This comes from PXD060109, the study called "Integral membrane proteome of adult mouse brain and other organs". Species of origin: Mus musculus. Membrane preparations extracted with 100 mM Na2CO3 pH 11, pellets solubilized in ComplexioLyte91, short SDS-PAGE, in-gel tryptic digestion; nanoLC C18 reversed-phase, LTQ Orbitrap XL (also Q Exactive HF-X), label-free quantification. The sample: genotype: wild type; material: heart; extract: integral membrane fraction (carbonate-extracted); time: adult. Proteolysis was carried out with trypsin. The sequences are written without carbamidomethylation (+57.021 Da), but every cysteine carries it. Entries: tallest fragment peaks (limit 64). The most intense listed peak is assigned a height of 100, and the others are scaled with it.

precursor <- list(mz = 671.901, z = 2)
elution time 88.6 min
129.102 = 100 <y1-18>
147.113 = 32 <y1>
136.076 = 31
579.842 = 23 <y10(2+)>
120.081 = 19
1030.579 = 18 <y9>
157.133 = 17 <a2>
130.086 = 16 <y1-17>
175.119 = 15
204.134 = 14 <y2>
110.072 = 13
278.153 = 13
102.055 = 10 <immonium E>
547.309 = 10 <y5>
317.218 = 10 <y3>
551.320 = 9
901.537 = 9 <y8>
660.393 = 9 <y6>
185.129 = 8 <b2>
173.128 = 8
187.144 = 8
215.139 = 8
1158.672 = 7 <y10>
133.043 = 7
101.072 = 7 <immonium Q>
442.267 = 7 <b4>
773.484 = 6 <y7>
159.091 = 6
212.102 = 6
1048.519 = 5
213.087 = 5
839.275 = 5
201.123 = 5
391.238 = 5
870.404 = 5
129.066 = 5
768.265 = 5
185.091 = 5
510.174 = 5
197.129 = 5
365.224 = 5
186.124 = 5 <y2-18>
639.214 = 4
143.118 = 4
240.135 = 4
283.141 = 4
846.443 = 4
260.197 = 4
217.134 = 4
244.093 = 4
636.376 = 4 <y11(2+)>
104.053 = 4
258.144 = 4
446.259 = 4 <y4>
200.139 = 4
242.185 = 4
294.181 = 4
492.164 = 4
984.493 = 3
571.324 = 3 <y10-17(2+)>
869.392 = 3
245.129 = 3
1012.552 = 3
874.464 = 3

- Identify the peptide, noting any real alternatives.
  ALKEQLLTELGK
Chance of being right: 0.99